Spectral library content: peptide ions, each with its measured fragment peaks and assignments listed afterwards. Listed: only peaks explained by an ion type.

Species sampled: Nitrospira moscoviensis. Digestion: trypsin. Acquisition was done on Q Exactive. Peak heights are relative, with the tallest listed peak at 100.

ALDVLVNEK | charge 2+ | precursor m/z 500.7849
	816.44(12%) y7
	701.42(7%) y6
	602.35(16%) y5
	489.26(15%) y4
	390.20(21%) y3
	373.17(8%) y3-NH3
	328.18(13%) LDV internal
	327.20(5%) LVN internal
	300.15(16%) b3
	276.15(6%) y2
	258.14(5%) y2-H2O
	244.09(4%) NE internal
	229.12(4%) LD internal
	215.10(11%) DV internal
	213.16(4%) VL internal
	201.12(5%) LD-CO internal
	187.11(10%) DV-CO internal
	185.16(5%) VL-CO internal
	185.13(27%) b2
	157.13(85%) a2
	147.11(15%) y1
	130.09(7%) y1-NH3
	129.10(23%) y1-H2O
	102.05(4%) imm(E)
	86.10(100%) imm(L/I)
	84.08(17%) imm(K-NH3)
	84.04(6%) imm(E-H2O)
	72.08(22%) imm(V)
P(correct): 99%

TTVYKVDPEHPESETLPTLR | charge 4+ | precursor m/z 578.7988
	1170.58(9%) b10
	1142.60(7%) y10
	848.39(5%) b15-H2O^2
	807.42(12%) b7
	806.88(4%) b14^2
	798.37(4%) b14-H2O^2 iso1
	797.87(3%) b14-H2O^2
	753.38(3%) y13^2
	698.83(3%) b12^2
	692.40(5%) b6
	585.79(3%) b10^2
	506.26(4%) YKVD internal
	486.30(100%) y4
	469.28(8%) y4-NH3
	468.29(10%) y4-H2O
	443.18(3%) PESE internal
	389.25(23%) y3
	364.16(8%) PEH internal
	314.13(3%) PES internal
	302.17(7%) b3
	292.16(9%) YK internal
	288.20(7%) y2
	284.16(18%) b3-H2O
	271.17(3%) y2-NH3
	243.65(29%) y4^2
	235.14(3%) y4-NH3^2
	227.10(8%) PE internal
	203.10(10%) b2
	199.11(9%) PT internal
	185.09(11%) b2-H2O
	181.10(3%) PT-H2O internal
	175.12(14%) y1
	175.11(8%) a2
	171.11(3%) PT-CO internal
P(correct): 99%

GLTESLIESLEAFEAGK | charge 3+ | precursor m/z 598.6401
	1080.51(13%) y10
	951.48(18%) y9
	751.36(53%) y7
	733.34(15%) y7-H2O
	696.39(15%) b7-H2O
	622.32(52%) y6
	583.31(26%) b6-H2O
	551.28(37%) y5
	404.21(35%) y4
	386.20(21%) y4-H2O
	348.15(22%) EAF internal
	318.13(14%) TES internal
	300.12(21%) TES-H2O internal
	277.12(18%) FE internal
	275.17(63%) y3
	272.16(14%) b3
	243.13(20%) IE internal
	231.10(24%) TE internal
	215.14(27%) LT internal
	204.13(39%) y2
	201.12(34%) SL internal
	201.09(20%) EA internal
	187.14(25%) LT-CO internal
	186.12(12%) y2-H2O
	173.13(35%) SL-CO internal
	171.11(37%) b2
	147.11(15%) y1
	143.12(100%) a2
	129.10(34%) y1-H2O
P(correct): 99%

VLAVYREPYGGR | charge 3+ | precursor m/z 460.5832
	980.46(12%) y8-NH3
	817.38(6%) y7-NH3
	678.31(7%) y6
	640.84(24%) y11^2
	584.30(100%) y10^2
	548.78(17%) y9^2
	499.24(13%) y8^2
	232.14(13%) y2
	213.16(19%) b2
	185.16(51%) a2
	175.12(29%) y1
	171.11(6%) AV internal
	158.09(9%) y1-NH3
	143.12(19%) AV-CO internal
	136.07(41%) imm(Y)
P(correct): 99%

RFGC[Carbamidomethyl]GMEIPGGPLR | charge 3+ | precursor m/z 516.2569
	838.33(74%) b7
	810.34(44%) a7
	709.29(12%) b6
	596.35(100%) y6
	578.25(15%) b5
	499.30(52%) y5
	442.28(13%) y4
	298.68(41%) y6^2
	175.12(38%) y1
	120.08(54%) imm(F)
P(correct): 99%